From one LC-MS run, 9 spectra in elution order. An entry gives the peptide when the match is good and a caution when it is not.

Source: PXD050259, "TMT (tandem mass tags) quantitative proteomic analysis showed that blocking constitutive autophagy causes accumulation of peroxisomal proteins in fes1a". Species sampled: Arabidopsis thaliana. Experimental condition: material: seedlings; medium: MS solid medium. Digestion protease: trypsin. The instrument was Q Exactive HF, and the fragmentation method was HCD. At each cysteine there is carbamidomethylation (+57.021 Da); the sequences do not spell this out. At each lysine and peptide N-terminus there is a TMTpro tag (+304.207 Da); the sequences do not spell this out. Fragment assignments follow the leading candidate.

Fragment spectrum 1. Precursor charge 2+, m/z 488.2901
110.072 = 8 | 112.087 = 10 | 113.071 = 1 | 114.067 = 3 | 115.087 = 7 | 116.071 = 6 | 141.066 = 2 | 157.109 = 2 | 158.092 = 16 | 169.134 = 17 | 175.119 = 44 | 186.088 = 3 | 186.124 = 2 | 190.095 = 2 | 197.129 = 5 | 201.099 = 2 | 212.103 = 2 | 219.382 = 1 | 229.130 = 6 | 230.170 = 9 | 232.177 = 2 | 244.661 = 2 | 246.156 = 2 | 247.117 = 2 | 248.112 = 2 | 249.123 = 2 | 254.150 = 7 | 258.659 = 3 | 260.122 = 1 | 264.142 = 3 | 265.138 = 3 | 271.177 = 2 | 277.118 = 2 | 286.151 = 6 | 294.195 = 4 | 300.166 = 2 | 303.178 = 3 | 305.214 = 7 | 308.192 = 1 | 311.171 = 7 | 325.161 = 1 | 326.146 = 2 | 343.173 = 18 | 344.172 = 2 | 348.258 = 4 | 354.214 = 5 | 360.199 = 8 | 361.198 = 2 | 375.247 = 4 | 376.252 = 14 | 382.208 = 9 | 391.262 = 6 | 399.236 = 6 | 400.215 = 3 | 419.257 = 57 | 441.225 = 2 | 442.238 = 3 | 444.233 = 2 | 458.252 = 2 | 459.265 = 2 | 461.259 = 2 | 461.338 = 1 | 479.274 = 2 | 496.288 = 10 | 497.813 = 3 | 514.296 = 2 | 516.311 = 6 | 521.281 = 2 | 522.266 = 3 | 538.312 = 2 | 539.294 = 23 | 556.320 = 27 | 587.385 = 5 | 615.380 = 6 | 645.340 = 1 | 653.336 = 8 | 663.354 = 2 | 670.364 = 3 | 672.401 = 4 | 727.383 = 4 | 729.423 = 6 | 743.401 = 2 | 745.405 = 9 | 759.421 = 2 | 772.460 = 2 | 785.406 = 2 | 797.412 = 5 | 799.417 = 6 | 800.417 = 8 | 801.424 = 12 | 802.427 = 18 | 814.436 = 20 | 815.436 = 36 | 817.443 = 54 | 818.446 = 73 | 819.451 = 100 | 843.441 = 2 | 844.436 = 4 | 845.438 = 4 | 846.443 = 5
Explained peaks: 175.119 y1, 246.156 y2, 303.178 y3, 360.199 y4, 459.265 y5, 556.320 y6, 419.257 b1, 516.311 b2, 615.380 b3, 672.401 b4, 729.423 b5, 157.109 y1-18, 158.092 y1-17, 229.130 y2-17, 286.151 y3-17, 343.173 y4-17, 442.238 y5-17, 539.294 y6-17, 391.262 a1, 587.385 a3, 479.274 parent-17^2+, 186.088 internal-GGA, 254.150 internal-PVG, 311.171 internal-PVGG, 382.208 internal-PVGGA, 112.087 imm(R-17), 305.214 whole tag
Best hit: NPVGGAR at M+1 (99%)
Matched intensity: 35%
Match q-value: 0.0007
Observed mass: 974.566 Da (M+1 peak)

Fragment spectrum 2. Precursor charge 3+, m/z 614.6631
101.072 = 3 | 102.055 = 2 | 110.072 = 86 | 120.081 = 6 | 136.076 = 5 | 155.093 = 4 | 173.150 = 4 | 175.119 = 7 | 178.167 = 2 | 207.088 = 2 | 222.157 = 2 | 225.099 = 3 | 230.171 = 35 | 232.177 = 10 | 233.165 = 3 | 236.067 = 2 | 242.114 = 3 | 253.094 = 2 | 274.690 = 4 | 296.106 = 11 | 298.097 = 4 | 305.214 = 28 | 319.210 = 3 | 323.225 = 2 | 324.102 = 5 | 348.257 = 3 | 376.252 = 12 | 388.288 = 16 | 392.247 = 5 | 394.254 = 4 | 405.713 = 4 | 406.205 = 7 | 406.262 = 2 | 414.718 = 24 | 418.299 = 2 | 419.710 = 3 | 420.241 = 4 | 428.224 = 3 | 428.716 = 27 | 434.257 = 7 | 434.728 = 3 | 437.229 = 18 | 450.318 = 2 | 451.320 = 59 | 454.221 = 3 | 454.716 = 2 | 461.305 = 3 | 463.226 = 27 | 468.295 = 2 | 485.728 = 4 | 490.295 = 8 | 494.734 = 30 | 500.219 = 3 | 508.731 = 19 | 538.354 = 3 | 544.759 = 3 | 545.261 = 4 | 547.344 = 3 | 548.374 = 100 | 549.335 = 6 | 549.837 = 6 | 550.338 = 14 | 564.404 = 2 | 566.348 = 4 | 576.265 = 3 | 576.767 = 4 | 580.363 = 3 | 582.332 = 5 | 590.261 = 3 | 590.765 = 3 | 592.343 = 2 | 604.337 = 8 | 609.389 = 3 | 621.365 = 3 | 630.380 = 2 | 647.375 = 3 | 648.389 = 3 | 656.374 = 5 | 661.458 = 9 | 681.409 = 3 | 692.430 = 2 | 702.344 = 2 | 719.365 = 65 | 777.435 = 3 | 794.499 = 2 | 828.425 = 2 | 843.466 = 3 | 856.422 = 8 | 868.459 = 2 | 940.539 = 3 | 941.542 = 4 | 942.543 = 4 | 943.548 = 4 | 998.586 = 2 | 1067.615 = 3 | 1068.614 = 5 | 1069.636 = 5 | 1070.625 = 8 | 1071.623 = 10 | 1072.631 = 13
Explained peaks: 451.320 y1, 548.374 y2, 274.690 y2^2+, 661.458 y3, 376.252 b1, 490.295 b2, 604.337 b3, 719.365 b4, 856.422 b5, 428.716 b5^2+, 508.731 b6^2+, 590.261 b7^2+, 702.344 b4-17, 419.710 b5-18^2+, 500.219 b6-17^2+, 348.257 a1, 828.425 a5, 225.099 internal-DH-28, 253.094 internal-DH, 296.106 internal-CY-28, 298.097 internal-HC, 324.102 internal-CY, 110.072 imm(H), 136.076 imm(Y), 305.214 whole tag, 590.765 b7^2+ isotope
Best hit: ANNDHCYIPK at M+2 (99%)
Matched intensity: 54%
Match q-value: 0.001
Observed mass: 1840.967 Da (M+2 peak)

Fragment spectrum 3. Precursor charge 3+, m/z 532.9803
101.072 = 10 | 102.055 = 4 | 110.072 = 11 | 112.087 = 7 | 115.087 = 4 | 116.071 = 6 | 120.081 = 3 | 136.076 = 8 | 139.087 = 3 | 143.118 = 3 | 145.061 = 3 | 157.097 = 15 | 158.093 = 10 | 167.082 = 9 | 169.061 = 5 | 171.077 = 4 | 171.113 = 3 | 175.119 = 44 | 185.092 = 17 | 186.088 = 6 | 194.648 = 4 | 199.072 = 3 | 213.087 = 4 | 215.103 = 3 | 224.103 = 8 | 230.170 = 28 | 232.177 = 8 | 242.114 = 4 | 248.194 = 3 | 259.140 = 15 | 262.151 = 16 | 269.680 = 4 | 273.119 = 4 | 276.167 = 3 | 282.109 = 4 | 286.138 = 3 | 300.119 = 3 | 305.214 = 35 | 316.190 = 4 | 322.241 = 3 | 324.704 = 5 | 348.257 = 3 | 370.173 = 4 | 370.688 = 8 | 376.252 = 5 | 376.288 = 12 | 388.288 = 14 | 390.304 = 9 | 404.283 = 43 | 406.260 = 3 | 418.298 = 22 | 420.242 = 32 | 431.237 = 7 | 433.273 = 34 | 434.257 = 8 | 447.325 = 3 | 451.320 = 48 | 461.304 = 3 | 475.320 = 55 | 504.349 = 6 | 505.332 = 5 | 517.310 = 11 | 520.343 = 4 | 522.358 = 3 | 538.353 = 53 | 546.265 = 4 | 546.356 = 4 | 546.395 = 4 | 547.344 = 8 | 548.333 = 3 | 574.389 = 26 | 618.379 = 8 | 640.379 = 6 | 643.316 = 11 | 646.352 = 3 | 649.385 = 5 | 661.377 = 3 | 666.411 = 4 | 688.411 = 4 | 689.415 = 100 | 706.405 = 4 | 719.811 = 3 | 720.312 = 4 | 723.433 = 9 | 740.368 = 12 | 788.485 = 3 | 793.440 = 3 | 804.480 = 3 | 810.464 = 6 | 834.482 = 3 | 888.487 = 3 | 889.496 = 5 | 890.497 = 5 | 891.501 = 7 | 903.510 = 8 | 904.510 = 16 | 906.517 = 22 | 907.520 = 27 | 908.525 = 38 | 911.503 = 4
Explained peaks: 451.320 y1, 538.353 y2, 269.680 y2^2+, 666.411 y3, 723.433 y4, 810.464 y5, 907.520 y6, 404.283 b1, 475.320 b2, 574.389 b3, 689.415 b4, 520.343 y2-18, 649.385 y3-17, 324.704 y3-18^2+, 706.405 y4-17, 793.440 y5-17, 890.497 y6-17, 376.288 a1, 447.325 a2, 546.395 a3, 224.103 internal-PSG-18, 242.114 internal-PSG, 273.119 internal-SGQ, 282.109 internal-DPS-18, 286.138 internal-AVD, 300.119 internal-DPS, 370.173 internal-PSGQ, 101.072 imm(Q), 305.214 whole tag, 891.501 y6-17 isotope, 908.525 y6 isotope
Best hit: VAVDPSGQSK at M+1 (99%)
Matched intensity: 49%
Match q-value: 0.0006
Observed mass: 1595.919 Da (M+1 peak)

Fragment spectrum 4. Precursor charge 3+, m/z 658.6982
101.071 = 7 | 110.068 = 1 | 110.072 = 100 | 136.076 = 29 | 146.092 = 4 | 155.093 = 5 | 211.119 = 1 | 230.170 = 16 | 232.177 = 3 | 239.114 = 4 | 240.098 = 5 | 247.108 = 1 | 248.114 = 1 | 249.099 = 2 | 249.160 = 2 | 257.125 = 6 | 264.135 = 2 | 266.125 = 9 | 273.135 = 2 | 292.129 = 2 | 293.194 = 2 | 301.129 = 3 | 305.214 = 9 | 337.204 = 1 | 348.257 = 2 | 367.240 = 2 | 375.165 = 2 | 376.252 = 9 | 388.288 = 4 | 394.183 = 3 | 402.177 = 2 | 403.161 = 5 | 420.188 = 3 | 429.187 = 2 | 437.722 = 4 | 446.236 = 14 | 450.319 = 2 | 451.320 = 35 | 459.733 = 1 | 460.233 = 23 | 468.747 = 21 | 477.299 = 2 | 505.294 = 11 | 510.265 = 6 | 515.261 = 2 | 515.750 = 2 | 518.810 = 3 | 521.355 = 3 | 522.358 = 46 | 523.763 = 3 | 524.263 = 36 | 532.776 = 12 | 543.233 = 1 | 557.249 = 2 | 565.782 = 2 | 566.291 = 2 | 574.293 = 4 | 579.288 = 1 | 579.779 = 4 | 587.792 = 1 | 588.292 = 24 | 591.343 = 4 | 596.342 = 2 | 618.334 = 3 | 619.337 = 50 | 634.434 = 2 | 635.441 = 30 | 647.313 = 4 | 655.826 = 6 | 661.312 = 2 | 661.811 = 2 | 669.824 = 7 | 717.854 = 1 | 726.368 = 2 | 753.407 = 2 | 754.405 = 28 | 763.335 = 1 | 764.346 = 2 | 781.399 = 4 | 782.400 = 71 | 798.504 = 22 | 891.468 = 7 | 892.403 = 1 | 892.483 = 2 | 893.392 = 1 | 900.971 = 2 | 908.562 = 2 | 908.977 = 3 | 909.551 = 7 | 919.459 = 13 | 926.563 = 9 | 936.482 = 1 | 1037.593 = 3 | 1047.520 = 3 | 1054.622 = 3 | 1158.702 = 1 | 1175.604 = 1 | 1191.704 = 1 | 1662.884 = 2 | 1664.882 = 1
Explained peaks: 451.320 y1, 522.358 y2, 635.441 y3, 798.504 y4, 926.563 y5, 1054.622 y6, 596.342 y7^2+, 376.252 b1, 505.294 b2, 619.337 b3, 782.400 b4, 919.459 b5, 460.233 b5^2+, 1047.520 b6, 524.263 b6^2+, 588.292 b7^2+, 669.824 b8^2+, 726.368 b9^2+, 1037.593 y6-17, 515.261 b6-18^2+, 515.750 b6-17^2+, 579.288 b7-18^2+, 579.779 b7-17^2+, 661.312 b8-17^2+, 717.854 b9-17^2+, 348.257 a1, 477.299 a2, 591.343 a3, 754.405 a4, 891.468 a5, 257.125 internal-QQ, 264.135 internal-QY-28, 266.125 internal-HQ, 273.135 internal-YH-28, 292.129 internal-QY, 301.129 internal-YH, 394.183 internal-HQQ, 420.188 internal-QQY, 429.187 internal-YHQ, 543.233 internal-NYHQ, 557.249 internal-YHQQ, 101.071 imm(Q), 110.072 imm(H), 136.076 imm(Y), 305.214 whole tag, 661.811 b8-17^2+ isotope
Best hit: AENYHQQYLAK at M+1 (99%)
Matched intensity: 77%
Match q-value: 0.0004
Observed mass: 1973.073 Da (M+1 peak)

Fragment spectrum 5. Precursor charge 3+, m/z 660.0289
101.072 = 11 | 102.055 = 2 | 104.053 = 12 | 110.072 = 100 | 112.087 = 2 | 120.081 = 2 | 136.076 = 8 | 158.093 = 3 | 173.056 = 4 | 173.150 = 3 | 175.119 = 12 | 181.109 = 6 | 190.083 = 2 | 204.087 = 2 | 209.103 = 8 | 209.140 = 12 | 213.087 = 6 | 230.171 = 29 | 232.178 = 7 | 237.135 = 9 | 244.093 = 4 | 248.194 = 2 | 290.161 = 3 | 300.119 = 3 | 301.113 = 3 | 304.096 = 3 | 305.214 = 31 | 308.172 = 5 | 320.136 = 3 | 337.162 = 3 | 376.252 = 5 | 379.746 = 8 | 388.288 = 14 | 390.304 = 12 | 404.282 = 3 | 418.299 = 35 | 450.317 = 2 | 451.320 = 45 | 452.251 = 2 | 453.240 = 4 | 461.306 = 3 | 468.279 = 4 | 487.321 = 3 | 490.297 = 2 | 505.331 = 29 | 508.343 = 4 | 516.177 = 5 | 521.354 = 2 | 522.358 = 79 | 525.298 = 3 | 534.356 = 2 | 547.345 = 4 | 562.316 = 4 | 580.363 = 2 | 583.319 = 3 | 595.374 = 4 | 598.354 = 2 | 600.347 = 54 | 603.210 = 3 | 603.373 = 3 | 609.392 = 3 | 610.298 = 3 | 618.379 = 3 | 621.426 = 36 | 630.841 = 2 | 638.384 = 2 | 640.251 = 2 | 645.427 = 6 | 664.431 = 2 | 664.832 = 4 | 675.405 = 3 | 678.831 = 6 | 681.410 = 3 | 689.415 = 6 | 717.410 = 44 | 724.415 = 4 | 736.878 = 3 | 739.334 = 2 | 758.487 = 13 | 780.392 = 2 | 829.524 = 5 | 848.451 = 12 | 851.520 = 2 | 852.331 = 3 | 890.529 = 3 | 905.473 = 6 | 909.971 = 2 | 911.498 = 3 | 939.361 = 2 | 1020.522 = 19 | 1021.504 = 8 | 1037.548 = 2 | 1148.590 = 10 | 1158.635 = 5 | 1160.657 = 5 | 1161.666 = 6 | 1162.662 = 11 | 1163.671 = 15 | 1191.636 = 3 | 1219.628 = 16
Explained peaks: 451.320 y1, 522.358 y2, 621.426 y3, 758.487 y4, 379.746 y4^2+, 829.524 y5, 630.841 y9^2+, 736.878 y11^2+, 780.392 y12^2+, 418.299 b1, 505.331 b2, 717.410 b4, 848.451 b5, 905.473 b6, 678.831 b10^2+, 487.321 b2-18, 390.304 a1, 689.415 a4, 173.056 internal-GD, 181.109 internal-AH-28, 209.103 internal-AH, 209.140 internal-HV-28, 213.087 internal-PD, 237.135 internal-HV, 244.093 internal-DQ, 300.119 internal-SPD, 301.113 internal-GDQ, 304.096 internal-DMG, 308.172 internal-AHV, 337.162 internal-QAH, 516.177 internal-PDMGD, 101.072 imm(Q), 104.053 imm(M), 110.072 imm(H), 305.214 whole tag
Best hit: ISPDMGDQAHVAK at M+1 (99%)
Matched intensity: 61%
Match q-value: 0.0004
Observed mass: 1977.065 Da (M+1 peak)

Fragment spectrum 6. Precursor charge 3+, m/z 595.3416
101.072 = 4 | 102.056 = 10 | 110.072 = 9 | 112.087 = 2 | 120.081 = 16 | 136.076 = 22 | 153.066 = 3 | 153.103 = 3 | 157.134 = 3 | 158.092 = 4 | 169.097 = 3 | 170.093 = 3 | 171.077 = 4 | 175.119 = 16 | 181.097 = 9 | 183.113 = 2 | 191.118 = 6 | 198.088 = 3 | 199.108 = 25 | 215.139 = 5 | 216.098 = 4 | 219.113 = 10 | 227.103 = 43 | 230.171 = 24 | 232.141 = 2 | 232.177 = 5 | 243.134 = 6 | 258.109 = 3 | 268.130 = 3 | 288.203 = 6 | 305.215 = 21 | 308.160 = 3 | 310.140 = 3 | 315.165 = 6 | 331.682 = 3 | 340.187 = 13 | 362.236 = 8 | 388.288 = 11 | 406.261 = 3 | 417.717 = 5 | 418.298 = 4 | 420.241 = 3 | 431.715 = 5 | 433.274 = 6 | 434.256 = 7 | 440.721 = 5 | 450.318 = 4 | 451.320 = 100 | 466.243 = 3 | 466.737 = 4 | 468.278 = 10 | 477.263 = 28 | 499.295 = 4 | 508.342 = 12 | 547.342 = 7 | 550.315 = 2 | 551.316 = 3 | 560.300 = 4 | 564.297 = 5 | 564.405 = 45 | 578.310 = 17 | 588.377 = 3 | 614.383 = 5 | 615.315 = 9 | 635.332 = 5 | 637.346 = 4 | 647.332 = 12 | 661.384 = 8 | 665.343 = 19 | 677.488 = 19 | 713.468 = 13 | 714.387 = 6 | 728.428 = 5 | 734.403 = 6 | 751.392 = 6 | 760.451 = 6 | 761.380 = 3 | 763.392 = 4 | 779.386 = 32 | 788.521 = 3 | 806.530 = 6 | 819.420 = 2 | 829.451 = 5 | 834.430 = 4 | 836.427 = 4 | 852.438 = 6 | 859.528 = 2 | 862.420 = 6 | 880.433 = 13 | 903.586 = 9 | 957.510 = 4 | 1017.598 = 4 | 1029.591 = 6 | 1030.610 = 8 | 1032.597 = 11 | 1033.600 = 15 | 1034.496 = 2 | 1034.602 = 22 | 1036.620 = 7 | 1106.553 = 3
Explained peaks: 451.320 y1, 564.405 y2, 677.488 y3, 806.530 y4, 903.586 y5, 362.236 b1, 477.263 b2, 578.310 b3, 665.343 b4, 779.386 b5, 880.433 b6, 788.521 y4-18, 560.300 b3-18, 647.332 b4-18, 761.380 b5-18, 862.420 b6-18, 550.315 a3, 637.346 a4, 751.392 a5, 852.438 a6, 340.187 internal-PEL, 102.056 imm(E), 305.215 whole tag, 551.316 a3 isotope
Best hit: GDTSNTPELLK at M+1 (99%)
Matched intensity: 42%
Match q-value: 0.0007
Observed mass: 1783.003 Da (M+1 peak)

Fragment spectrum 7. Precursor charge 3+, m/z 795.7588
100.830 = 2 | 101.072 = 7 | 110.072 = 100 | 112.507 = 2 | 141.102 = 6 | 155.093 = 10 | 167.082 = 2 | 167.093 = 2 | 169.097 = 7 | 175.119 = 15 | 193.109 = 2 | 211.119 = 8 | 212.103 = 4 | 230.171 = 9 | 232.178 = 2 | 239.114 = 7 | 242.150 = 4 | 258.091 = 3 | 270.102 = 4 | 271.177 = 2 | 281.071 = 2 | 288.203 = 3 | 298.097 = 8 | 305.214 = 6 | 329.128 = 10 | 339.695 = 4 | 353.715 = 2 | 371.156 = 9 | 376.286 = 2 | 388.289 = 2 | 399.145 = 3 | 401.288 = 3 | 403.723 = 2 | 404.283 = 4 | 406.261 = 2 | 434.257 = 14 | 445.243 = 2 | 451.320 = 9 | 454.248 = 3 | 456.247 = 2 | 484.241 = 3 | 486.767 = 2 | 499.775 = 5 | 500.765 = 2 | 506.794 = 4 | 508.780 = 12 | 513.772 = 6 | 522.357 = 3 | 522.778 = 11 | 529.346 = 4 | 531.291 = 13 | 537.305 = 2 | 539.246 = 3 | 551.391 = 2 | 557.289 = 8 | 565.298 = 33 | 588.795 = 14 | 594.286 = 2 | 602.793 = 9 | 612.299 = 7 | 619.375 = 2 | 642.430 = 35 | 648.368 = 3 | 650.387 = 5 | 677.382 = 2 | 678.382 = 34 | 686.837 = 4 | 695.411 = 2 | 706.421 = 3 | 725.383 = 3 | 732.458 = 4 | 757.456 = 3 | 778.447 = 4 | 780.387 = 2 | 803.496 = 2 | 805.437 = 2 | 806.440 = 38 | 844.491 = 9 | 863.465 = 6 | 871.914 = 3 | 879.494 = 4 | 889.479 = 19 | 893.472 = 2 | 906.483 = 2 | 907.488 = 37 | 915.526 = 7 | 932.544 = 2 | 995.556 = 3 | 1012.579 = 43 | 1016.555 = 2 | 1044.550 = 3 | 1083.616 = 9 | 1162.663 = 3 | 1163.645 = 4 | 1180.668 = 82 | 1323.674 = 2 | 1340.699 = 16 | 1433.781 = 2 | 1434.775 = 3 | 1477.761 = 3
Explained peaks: 175.119 y1, 288.203 y2, 401.288 y3, 529.346 y4, 642.430 y5, 757.456 y6, 844.491 y7, 915.526 y8, 1012.579 y9, 506.794 y9^2+, 1083.616 y10, 1180.668 y11, 1340.699 y12, 1477.761 y13, 434.257 b1, 565.298 b2, 678.382 b3, 806.440 b4, 907.488 b5, 1044.550 b6, 522.778 b6^2+, 602.793 b7^2+, 686.837 b9^2+, 871.914 b13^2+, 271.177 y2-17, 995.556 y9-17, 1162.663 y11-18, 1163.645 y11-17, 1323.674 y12-17, 889.479 b5-18, 513.772 b6-18^2+, 406.261 a1, 537.305 a2, 650.387 a3, 778.447 a4, 879.494 a5, 1016.555 a6, 141.102 internal-PA-28, 169.097 internal-PA, 211.119 internal-TH-28, 239.114 internal-TH, 242.150 internal-IQ, 258.091 internal-CP, 270.102 internal-HC-28, 298.097 internal-HC, 329.128 internal-CPA, 371.156 internal-PASD, 399.145 internal-THC, 484.241 internal-PASDI, 539.246 internal-PAPASD, 612.299 internal-PASDIQ, 101.072 imm(Q), 110.072 imm(H), 305.214 whole tag
Best hit: EMIQTHCPAPASDIQILR at M+1 (90%)
Matched intensity: 80%
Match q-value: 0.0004
Observed mass: 2384.255 Da (M+1 peak)

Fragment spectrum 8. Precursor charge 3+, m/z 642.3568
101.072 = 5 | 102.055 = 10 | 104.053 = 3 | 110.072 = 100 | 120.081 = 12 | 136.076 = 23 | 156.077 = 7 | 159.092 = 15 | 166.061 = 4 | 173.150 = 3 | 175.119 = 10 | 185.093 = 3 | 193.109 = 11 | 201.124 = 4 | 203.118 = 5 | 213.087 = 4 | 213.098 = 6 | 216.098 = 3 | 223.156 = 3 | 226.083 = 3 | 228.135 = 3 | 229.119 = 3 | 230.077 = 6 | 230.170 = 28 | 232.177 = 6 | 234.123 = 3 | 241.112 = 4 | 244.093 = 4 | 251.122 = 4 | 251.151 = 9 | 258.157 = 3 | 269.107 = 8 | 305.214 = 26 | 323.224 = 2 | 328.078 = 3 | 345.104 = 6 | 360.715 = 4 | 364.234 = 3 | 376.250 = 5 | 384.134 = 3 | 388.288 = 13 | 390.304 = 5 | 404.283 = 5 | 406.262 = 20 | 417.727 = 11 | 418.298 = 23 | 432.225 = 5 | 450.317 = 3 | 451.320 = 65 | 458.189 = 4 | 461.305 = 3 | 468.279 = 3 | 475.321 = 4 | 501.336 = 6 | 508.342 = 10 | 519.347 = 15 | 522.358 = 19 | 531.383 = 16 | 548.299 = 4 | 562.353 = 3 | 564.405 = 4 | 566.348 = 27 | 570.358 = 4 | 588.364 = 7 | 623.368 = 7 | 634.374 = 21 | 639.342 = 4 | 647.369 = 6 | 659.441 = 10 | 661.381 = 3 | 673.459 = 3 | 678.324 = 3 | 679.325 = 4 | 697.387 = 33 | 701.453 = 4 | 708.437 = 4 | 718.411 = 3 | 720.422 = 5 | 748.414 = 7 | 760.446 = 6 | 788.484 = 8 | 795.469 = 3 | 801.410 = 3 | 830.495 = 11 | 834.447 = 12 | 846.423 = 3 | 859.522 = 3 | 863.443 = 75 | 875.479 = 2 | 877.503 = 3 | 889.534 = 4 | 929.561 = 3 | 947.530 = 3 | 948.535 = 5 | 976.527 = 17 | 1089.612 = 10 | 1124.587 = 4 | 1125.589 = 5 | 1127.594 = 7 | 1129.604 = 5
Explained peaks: 451.320 y1, 566.348 y2, 697.387 y3, 834.447 y4, 417.727 y4^2+, 947.530 y5, 406.262 b1, 519.347 b2, 634.374 b3, 748.414 b4, 863.443 b5, 976.527 b6, 1089.612 b7, 501.336 b2-18, 846.423 b5-17, 720.422 a4, 948.535 a6, 201.124 internal-ID-28, 223.156 internal-LH-28, 229.119 internal-ID, 230.077 internal-DN, 241.112 internal-HM-28, 251.151 internal-LH, 269.107 internal-HM, 345.104 internal-DND, 364.234 internal-ILH, 384.134 internal-HMD, 458.189 internal-IDND, 104.053 imm(M), 110.072 imm(H), 305.214 whole tag
Best hit: TIDNDILHMDK at M+2 (99%)
Matched intensity: 54%
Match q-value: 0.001
Observed mass: 1924.049 Da (M+2 peak)

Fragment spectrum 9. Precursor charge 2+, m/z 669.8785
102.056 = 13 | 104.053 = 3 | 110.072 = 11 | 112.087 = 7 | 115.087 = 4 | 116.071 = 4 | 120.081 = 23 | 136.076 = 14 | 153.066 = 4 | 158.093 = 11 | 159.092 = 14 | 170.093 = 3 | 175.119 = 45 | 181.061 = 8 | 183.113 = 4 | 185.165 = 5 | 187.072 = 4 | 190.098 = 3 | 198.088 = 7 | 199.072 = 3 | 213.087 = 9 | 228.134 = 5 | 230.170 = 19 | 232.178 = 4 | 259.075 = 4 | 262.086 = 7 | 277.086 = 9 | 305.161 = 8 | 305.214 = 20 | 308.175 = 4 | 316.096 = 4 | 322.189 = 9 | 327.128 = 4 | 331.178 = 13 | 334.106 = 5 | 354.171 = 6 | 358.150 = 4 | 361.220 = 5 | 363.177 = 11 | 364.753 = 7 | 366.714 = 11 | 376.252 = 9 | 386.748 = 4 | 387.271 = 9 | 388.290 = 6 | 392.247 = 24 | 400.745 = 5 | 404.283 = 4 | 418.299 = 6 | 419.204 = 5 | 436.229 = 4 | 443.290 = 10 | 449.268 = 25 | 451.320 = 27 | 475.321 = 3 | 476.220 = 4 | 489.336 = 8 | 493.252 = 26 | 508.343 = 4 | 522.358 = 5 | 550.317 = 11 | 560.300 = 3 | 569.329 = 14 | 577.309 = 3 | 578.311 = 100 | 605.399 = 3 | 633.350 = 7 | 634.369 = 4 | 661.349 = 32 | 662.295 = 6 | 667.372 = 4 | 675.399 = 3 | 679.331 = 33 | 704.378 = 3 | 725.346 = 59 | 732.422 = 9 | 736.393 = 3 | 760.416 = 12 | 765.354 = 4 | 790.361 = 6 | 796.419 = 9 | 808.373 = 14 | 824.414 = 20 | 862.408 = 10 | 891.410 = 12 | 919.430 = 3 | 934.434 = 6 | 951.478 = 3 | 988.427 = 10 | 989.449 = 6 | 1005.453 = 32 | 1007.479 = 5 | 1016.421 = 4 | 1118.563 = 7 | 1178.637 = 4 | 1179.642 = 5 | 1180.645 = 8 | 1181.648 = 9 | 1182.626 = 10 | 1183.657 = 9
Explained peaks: 175.119 y1, 387.271 y3, 704.378 y6, 404.283 b1, 634.369 b3, 951.478 b6, 158.093 y1-17, 102.056 imm(E), 104.053 imm(M), 112.087 imm(R-17), 305.214 whole tag
Best hit: VTEAMDVLR at M+1 (50%); something else (50%)
Observed mass: 1337.742 Da (M+1 peak)